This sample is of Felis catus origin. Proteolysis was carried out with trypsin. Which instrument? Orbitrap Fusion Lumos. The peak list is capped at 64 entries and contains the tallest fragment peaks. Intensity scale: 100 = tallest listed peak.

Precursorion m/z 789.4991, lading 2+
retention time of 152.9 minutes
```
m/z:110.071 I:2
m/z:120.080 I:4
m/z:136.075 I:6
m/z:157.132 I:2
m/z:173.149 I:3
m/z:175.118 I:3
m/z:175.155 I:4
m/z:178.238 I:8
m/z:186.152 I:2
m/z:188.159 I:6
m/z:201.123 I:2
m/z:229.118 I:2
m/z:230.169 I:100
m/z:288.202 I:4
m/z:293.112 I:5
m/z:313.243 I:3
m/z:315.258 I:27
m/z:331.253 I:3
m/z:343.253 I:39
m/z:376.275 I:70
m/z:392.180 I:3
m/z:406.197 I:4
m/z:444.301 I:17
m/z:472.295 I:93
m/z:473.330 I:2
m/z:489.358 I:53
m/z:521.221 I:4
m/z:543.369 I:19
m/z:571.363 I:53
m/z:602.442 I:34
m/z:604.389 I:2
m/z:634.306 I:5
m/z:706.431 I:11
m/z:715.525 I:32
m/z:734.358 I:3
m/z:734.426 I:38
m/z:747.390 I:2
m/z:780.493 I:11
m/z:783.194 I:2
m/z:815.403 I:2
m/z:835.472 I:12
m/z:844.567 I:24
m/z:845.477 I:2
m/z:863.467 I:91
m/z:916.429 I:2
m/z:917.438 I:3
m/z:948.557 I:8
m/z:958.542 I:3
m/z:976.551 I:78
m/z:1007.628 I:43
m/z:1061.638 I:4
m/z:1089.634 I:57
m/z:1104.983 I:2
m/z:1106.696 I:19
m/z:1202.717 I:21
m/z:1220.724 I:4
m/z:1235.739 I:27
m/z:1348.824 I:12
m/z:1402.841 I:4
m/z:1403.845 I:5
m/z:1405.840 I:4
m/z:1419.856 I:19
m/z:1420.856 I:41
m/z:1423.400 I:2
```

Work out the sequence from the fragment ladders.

Since the precursor at m/z 789.4991 has charge 2+, its neutral mass is 1576.984 Da.

y ladder from the C-terminus, baseline water + proton = 19.018:
y1 376.275: +357.257 = K(+229.16)
y2 489.358: +113.083 = L/I
y3 602.442: +113.084 = L/I
y4 715.525: +113.083 = L/I
y5 844.567: +129.042 = E
y6 1007.628: +163.061 = Y
y7 1106.696: +99.068 = V
y8 1235.739: +129.043 = E
Whole peptide (MH+) minus the last y ion: 342.25 = L/I with the terminal +229.16

b fragments, read from the N-terminus, starting with one proton (1.007):
b1 343.253: +342.246 = L/I with the terminal +229.16
b2 472.295: +129.042 = E
b3 571.363: +99.068 = V
b4 734.426: +163.063 = Y
b5 863.467: +129.041 = E
b6 976.551: +113.084 = L/I
b7 1089.634: +113.083 = L/I
b8 1202.717: +113.083 = L/I
Between the last b ion and the whole peptide (MH+ - H2O): 357.26 = K(+229.16)

matched_peptide = (+229.16)-LEVYELLLK(+229.16); calculated_mass = 1576.985 Da. These steps cannot tell L from I.

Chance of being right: 99%
Peak annotations:
Y immonium: 136.075
EV-CO internal: 201.123
EV internal: 229.118
tag ion: 230.169
YE internal: 293.112
a1: 315.258
b1: 343.253
y1: 376.275
EVY internal: 392.180
YEL internal: 406.197
a2: 444.301
b2: 472.295
y2: 489.358
EVYE internal: 521.221
a3: 543.369
b3: 571.363
y3: 602.442
a4: 706.431
y4: 715.525
b4: 734.426
parent-H2O(2+): 780.493
a5: 835.472
y5: 844.567
b5: 863.467
a6: 948.557
b6-H2O: 958.542
b6: 976.551
y6: 1007.628
a7: 1061.638
b7: 1089.634
y7: 1106.696
b8: 1202.717
y8: 1235.739